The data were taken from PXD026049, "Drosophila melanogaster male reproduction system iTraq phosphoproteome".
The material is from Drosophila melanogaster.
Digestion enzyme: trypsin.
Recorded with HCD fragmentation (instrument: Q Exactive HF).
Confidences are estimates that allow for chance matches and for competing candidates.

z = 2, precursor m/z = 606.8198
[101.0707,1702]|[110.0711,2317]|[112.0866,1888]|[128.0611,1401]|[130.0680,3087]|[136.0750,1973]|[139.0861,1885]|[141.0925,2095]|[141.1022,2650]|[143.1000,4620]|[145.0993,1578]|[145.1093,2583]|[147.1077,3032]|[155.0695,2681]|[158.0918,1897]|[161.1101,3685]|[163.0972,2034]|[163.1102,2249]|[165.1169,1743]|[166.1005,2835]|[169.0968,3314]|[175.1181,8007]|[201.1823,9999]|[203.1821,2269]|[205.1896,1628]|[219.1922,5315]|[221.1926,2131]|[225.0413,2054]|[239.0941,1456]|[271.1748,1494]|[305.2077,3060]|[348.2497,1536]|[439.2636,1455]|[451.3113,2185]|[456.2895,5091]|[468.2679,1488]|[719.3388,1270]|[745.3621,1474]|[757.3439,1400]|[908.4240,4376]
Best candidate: [iTRAQ8plex]-YC[Carbamidomethyl]EPAIR, probable, 90%
Mods: an iTRAQ 8-plex tag on the N-terminus and carbamidomethylation on C2
Monoisotopic mass: 1211.6275 Da
Mass error: -2.1 ppm
Protein: 26S proteasome non-ATPase regulatory subunit 2 (Rpn1, Q9VW54)
Residues: 692-698
Residues whose order the peaks leave open: C2-E3, P4-I6
Peak labels: y1 (175.1181), y4 (456.2895), cleaved tag (305.2077), imm Y (136.0750), y1-17 (158.0918), imm R-17 (112.0866), y2-17 (271.1748), b1 (468.2679), y6 (745.3621), y4-17 (439.2636), b3 (757.3439)